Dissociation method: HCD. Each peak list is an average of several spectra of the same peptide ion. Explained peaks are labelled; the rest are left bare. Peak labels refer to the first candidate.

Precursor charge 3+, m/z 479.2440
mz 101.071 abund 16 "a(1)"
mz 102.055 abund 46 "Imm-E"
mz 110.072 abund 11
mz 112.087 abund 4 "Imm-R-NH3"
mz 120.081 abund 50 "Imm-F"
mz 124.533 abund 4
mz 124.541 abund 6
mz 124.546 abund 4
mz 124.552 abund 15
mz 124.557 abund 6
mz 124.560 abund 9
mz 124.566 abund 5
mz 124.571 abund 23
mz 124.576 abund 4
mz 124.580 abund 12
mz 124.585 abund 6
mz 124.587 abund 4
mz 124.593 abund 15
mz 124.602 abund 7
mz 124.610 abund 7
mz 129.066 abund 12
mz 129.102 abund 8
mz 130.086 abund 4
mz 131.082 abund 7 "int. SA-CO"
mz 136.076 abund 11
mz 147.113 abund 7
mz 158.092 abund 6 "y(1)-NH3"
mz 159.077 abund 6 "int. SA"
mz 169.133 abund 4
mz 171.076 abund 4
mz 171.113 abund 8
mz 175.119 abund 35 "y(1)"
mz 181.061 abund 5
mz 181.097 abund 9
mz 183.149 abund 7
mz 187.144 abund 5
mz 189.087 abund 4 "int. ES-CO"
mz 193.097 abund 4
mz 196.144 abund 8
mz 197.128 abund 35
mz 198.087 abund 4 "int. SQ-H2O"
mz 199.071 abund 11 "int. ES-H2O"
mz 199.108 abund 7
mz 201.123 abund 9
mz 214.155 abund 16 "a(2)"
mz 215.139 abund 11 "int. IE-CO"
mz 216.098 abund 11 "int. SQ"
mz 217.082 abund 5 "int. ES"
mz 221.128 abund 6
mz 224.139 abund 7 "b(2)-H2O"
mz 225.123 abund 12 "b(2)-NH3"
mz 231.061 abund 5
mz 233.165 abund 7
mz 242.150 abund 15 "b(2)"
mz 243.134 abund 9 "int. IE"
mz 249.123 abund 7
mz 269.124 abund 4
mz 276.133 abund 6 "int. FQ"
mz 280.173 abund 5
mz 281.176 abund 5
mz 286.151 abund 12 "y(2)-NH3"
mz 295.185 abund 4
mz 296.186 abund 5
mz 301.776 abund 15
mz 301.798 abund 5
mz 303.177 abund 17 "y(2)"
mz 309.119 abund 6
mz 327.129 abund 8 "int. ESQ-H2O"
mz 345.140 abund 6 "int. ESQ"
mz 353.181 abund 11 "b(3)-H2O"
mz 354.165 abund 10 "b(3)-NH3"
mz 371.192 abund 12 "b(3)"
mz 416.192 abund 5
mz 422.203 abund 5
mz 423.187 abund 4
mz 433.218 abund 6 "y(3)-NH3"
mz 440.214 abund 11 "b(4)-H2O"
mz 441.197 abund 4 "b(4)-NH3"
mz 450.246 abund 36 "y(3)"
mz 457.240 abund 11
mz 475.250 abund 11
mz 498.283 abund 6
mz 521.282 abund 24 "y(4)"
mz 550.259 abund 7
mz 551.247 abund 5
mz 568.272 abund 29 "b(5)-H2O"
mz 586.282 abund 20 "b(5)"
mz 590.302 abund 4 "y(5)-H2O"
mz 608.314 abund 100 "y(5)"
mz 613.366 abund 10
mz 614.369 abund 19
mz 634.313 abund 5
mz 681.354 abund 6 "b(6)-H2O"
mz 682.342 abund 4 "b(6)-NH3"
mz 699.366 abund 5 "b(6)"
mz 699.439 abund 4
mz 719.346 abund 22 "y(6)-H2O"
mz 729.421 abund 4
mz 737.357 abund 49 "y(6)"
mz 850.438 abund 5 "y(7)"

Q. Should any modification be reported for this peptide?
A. The answer is no.

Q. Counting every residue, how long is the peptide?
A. It contains 12 residues.

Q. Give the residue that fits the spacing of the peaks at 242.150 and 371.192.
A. The spacing comes out at 129.042. That corresponds to glutamate (E), residue mass 129.043.

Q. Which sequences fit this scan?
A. QIESQIESAFQR (99%)

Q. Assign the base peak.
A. m/z 608.314 is assigned as y(5), that is, the last 5 residues (SAFQR), charge 1+.